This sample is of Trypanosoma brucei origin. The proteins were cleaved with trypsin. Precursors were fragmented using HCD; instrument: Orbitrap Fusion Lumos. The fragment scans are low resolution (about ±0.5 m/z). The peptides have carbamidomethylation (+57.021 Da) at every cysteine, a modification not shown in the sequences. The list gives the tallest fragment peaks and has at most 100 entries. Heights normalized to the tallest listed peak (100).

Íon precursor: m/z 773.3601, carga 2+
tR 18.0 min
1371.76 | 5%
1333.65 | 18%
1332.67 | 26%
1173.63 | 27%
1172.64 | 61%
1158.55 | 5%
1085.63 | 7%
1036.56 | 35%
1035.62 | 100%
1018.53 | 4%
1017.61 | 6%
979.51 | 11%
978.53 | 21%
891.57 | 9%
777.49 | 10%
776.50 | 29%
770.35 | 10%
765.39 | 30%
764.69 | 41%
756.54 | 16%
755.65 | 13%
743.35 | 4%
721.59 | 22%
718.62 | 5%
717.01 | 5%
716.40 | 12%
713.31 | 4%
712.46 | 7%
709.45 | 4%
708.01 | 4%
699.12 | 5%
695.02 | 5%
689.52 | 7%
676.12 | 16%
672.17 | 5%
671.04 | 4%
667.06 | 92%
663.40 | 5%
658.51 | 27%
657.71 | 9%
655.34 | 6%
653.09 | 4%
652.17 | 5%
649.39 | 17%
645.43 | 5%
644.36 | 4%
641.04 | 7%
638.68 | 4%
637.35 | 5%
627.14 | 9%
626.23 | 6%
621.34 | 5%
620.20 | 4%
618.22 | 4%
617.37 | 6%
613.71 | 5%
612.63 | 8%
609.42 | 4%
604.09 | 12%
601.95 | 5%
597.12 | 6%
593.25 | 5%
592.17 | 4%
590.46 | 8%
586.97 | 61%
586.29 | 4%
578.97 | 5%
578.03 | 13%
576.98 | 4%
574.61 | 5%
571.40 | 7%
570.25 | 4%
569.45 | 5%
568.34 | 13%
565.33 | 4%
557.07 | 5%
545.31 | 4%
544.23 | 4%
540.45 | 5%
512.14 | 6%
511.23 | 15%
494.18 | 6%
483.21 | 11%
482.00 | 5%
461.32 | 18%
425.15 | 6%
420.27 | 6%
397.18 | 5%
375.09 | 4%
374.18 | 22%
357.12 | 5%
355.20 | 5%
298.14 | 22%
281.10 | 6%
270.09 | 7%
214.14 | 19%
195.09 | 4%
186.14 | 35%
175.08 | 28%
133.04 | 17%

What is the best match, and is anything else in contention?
{"NVCHGSDSVESAKR": "99%"}

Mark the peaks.
  175.08 y(1)
  186.14 a(2)
  214.14 b(2)
  357.12 b(3)-NH3
  374.18 b(3)
  375.09 b(3) iso1
  461.32 y(4)
  483.21 a(4)
  494.18 b(4)-NH3
  511.23 b(4)
  512.14 b(4) iso1
  568.34 b(5)
  569.45 b(5) iso1
  586.97 y(11)^2 or b(11)^2
  590.46 y(5)
  637.35 b(6)-H2O
  655.34 b(6)
  667.06 y(12)^2
  689.52 y(6)
  716.40 y(13)^2
  764.69 p-H2O^2
  770.35 b(7)
  776.50 y(7)
  777.49 y(7) iso1
  891.57 y(8)
  978.53 y(9)
  979.51 y(9) iso1
  1017.61 y(10)-H2O
  1035.62 y(10)
  1036.56 y(10) iso1
  1172.64 y(11)
  1173.63 y(11) iso1
  1332.67 y(12)
  1333.65 y(12) iso1
  1371.76 b(13)

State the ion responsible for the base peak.
The annotation at m/z 1035.62 is y(10), which stands for the last 10 residues (GSDSVESAKR), charge 1+.